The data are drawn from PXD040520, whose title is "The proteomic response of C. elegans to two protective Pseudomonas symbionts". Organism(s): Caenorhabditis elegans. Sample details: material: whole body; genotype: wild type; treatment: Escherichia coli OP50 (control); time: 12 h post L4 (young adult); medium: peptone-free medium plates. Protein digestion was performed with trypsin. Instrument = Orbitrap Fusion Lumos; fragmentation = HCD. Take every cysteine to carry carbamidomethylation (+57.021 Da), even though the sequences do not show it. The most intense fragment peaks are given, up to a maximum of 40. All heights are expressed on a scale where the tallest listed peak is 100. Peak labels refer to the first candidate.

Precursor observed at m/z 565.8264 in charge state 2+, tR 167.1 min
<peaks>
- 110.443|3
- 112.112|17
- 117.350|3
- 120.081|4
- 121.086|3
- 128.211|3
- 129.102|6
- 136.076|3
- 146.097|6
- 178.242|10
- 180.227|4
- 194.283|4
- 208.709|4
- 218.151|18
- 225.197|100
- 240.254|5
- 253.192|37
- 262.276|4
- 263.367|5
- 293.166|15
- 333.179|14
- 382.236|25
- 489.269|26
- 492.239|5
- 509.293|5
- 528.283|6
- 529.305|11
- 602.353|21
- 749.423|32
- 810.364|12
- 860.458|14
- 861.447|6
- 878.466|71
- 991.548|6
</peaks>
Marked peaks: 218.151 -> y2 | 333.179 -> y3 | 489.269 -> y5 | 602.353 -> y6 | 749.423 -> y7 | 878.466 -> y8 | 991.548 -> y9 | 253.192 -> b2 | 382.236 -> b3 | 529.305 -> b4 | 129.102 -> y1-H2O | 293.166 -> y6-NH3²⁺ | 860.458 -> y8-H2O | 861.447 -> y8-NH3 | 112.112 -> a1 | 225.197 -> a2 | 120.081 -> immonium F
Hits:
#1 (+26.02)-ILEFLGVDAK (0.75)